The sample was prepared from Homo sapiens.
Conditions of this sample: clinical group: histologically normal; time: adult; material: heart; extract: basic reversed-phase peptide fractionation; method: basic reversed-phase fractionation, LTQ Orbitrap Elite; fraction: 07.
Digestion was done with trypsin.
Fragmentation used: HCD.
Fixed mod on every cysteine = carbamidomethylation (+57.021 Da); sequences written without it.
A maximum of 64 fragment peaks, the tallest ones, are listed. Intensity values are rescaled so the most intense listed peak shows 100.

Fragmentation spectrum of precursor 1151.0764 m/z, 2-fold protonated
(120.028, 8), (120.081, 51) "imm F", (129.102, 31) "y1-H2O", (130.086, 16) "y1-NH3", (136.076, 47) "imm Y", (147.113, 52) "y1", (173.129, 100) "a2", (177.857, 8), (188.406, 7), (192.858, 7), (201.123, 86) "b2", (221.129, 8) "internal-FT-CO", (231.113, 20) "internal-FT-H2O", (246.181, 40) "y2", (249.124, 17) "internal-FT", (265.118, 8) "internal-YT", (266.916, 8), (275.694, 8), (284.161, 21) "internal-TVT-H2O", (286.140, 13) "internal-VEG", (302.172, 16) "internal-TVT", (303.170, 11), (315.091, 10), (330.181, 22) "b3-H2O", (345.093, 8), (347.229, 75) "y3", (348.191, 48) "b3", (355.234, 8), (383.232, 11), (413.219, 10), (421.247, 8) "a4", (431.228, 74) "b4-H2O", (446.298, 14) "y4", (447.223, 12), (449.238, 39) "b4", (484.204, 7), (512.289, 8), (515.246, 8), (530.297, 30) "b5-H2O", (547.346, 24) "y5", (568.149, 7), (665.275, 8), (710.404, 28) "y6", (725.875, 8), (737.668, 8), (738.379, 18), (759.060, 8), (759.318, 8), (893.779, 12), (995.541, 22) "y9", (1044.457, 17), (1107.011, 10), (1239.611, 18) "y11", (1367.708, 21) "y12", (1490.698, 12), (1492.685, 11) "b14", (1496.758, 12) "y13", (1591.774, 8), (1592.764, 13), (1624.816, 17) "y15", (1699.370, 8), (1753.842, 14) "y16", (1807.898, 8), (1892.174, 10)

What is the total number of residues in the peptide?
21 residues.

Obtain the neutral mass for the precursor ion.
2300.138 Da, which is the difference m/z − 1.00728 multiplied by 2.

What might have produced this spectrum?
SIFTVEGAEKEDEGVYTVTVK (0.99)